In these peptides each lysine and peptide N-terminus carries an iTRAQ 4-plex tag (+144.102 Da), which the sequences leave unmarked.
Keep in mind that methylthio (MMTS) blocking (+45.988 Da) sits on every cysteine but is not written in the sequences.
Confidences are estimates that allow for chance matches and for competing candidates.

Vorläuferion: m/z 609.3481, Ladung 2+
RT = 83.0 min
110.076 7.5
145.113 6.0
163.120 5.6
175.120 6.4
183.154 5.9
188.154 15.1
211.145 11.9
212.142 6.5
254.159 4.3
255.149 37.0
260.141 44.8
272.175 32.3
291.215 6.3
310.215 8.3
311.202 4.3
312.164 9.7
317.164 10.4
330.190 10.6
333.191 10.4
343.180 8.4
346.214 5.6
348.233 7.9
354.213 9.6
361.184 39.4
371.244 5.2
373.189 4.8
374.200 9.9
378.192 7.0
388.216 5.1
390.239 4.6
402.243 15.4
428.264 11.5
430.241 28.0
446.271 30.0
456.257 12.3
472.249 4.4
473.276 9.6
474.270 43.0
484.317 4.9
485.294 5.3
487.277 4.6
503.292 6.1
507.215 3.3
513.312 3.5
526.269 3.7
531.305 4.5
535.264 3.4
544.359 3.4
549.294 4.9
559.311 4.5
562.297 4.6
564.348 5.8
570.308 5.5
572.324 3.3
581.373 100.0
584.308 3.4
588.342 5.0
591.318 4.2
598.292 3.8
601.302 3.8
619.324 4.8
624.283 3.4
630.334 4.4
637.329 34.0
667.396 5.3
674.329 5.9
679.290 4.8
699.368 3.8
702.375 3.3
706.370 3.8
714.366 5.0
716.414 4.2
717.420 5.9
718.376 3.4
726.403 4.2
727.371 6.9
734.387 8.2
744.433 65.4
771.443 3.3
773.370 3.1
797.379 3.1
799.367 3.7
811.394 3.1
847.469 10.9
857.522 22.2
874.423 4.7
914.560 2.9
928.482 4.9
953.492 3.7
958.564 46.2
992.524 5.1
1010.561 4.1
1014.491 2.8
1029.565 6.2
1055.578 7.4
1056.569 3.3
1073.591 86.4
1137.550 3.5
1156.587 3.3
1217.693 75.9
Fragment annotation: [(175.12, "y1"), (272.18, "y2"), (371.24, "y3"), (484.32, "y4"), (581.37, "y5"), (744.43, "y6"), (857.52, "y7"), (958.56, "y8"), (260.14, "b1"), (361.18, "b2"), (474.27, "b3"), (637.33, "b4"), (734.39, "b5"), (847.47, "b6"), (254.16, "y2-H2O"), (255.15, "y2-NH3"), (354.21, "y3-NH3"), (564.35, "y5-NH3"), (343.18, "b2-H2O"), (456.26, "b3-H2O"), (619.32, "b4-H2O"), (333.19, "a2"), (446.27, "a3"), (211.15, "internal-PI"), (310.22, "internal-PIV"), (473.28, "internal-YPIV")]
Proposed peptides: {"DTLYPIVPR": "99%"}
Mods: only the fixed ones
Intensity explained: 52%
Bonds covered: 8 of 8
From protein: Cytochrome C552 (DN052_11970, A0A2W1K3C0)
Residues: 73-81
Taxon: Acidithiobacillus ferrooxidans
Precursor neutral mass: 1216.682 Da

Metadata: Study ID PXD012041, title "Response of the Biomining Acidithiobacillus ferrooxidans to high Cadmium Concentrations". The biological source of the sample is Acidithiobacillus ferrooxidans ATCC 53993. Sample conditions: strain: ATCC 53993; material: cells; itraq mix: control (114), adapted to 100 mM CdSO4 (115), 60 min shock in 75 mM CdSO4 (116). Digestion was done with trypsin. Run on TripleTOF 5600.